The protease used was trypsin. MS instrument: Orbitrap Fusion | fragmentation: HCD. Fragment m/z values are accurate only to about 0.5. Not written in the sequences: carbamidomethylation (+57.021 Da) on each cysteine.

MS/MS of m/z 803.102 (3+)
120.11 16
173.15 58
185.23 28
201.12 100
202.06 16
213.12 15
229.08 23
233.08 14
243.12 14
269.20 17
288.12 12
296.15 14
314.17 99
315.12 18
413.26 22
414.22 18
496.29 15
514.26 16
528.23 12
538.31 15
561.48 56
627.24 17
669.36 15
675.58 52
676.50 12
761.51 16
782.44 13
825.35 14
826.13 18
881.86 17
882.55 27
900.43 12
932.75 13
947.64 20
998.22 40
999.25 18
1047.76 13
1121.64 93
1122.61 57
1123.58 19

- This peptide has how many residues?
  21 amino acid residues.

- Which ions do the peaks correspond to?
  288.12	y2
538.31	y4
669.36	y5
782.44	y6
1121.64	y9
561.48	y9^2+
675.58	y11^2+
825.35	y14^2+
881.86	y15^2+
947.64	y16^2+
998.22	y17^2+
1047.76	y18^2+
201.12	b2
314.17	b3
413.26	b4
514.26	b5
296.15	b3-18
496.29	b5-18
173.15	a2
627.24	b6-18 or y10^2+
1122.61	y9 iso1

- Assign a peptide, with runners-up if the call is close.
  - SILVTMLEGNPMPELLMHIIR [high, 99%]